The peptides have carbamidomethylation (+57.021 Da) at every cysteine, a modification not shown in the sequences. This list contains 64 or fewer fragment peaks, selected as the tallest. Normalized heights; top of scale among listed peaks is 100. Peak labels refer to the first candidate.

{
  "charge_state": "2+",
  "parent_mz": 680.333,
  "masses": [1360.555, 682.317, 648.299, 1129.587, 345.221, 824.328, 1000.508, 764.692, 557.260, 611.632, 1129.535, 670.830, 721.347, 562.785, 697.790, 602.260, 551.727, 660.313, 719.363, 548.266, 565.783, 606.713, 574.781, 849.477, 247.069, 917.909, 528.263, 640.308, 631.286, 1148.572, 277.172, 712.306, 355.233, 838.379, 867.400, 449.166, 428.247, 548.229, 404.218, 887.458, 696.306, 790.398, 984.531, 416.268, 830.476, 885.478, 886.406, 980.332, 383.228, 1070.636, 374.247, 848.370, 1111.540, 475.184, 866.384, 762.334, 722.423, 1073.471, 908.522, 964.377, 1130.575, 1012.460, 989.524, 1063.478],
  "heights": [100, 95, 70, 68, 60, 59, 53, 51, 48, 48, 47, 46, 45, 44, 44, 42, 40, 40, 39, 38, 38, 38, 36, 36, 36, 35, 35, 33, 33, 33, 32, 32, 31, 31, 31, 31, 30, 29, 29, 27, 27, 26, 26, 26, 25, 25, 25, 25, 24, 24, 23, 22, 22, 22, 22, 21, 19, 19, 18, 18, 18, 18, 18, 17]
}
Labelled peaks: y3 (345.221), b4 (475.184), y5 (722.423), y6 (885.478), y7 (1000.508), y8-H2O (1111.540), y8 (1129.535)
Sequence: MVEDYYK[hydroxyisobutyryl]GIR (weak)
Measured neutral mass: 1358.651 Da

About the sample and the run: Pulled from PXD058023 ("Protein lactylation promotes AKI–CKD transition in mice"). Source species: Mus musculus. The sample: material: kidney. The protease used was trypsin. Run on timsTOF Pro. The software merged each recognised isotope cluster into one peak at charge 1.